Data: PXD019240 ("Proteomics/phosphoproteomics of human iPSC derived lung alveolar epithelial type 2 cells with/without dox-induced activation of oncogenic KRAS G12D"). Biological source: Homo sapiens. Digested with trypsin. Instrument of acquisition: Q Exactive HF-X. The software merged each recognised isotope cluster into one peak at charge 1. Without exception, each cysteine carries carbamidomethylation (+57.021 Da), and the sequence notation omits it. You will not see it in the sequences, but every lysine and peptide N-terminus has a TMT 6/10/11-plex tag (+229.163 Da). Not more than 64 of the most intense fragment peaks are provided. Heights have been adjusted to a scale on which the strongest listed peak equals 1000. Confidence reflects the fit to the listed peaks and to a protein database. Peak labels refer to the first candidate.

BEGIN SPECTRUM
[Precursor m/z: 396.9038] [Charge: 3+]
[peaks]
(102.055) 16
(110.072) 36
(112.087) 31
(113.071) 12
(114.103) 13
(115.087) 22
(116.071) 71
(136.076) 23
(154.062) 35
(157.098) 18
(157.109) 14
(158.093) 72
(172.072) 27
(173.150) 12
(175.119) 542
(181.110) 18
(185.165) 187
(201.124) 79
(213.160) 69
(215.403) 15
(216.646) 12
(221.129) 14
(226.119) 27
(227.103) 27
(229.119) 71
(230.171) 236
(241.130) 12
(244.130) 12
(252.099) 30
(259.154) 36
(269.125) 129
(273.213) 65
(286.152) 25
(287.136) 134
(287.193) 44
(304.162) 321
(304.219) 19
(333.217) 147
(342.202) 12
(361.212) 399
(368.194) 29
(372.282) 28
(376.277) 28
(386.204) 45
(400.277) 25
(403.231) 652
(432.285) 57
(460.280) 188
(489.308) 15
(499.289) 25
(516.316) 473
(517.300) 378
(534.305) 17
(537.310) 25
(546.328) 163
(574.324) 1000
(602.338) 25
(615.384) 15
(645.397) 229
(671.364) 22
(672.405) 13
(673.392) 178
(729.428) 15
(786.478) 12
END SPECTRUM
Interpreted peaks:
| m/z | ion |
|---|---|
| 175.119 | y1 +R |
| 304.162 | y2 +E |
| 403.231 | y3 +V |
| 516.316 | y4 +L |
| 615.384 | y5 +V |
| 672.405 | y6 +G |
| 729.428 | y7 +G |
| 361.212 | b1 +M |
| 460.280 | b2 +V |
| 517.300 | b3 +G |
| 574.324 | b4 +G |
| 673.392 | b5 +V |
| 786.478 | b6 +L |
| 157.109 | y1-H2O |
| 158.093 | y1-NH3 |
| 286.152 | y2-H2O |
| 287.136 | y2-NH3 |
| 386.204 | y3-NH3 |
| 499.289 | b3-H2O |
| 333.217 | a1 |
| 432.285 | a2 |
| 489.308 | a3 |
| 546.328 | a4 |
| 645.397 | a5 |
| 157.098 | internal VG |
| 185.165 | internal VL-CO |
| 201.124 | internal VE-CO |
| 213.160 | internal VL |
| 229.119 | internal VE |
| 342.202 | internal LVE |
| 102.055 | imm. E |
| 112.087 | imm. R-NH3 |
| 230.171 | whole tag |
Likeliest peptide: MVGGVLVER
Certainty: high, 99%
Molecular formula: C49[13C]4H94N13[15N]O14S
Theoretical neutral mass: 1187.6899 Da
Cleavages seen: 8 of 8
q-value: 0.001
Protein: Prefoldin subunit 2 (PFDN2, Q9UHV9)
Measured neutral mass: 1187.690 Da
Residues whose order the peaks leave open: none